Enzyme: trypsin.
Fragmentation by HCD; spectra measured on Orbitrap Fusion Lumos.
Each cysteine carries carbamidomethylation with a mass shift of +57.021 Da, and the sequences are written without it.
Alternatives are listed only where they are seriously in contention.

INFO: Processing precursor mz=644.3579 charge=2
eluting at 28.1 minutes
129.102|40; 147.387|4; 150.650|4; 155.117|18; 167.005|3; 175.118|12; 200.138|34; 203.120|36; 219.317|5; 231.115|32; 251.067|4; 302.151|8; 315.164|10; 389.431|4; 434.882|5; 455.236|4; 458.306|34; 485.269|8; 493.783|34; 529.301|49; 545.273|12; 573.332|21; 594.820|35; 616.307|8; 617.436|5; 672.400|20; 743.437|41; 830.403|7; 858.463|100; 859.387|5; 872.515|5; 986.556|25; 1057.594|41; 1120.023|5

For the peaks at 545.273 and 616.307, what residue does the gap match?
Delta = 71.034; match: alanine (A) (residue mass 71.037).

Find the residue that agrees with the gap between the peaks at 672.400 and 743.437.
That is a gap of 71.037, so it matches alanine (A) (residue mass 71.037).

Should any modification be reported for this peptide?
None.

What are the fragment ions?
y(1) = 175.118, y(4) = 458.306, y(5) = 573.332, y(6) = 672.400, y(7) = 743.437, y(8) = 858.463, y(9) = 986.556, y(9)^2+ = 493.783, y(10) = 1057.594, y(10)^2+ = 529.301, y(11)^2+ = 594.820, b(2) = 231.115, b(3) = 302.151, b(5) = 545.273, b(6) = 616.307, b(8) = 830.403, y(9)-NH3^2+ = 485.269, a(2) = 203.120, int(AK) = 200.138, int(AKD) = 315.164

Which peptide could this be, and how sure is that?
VMAKDAVDLAVR, probability 99%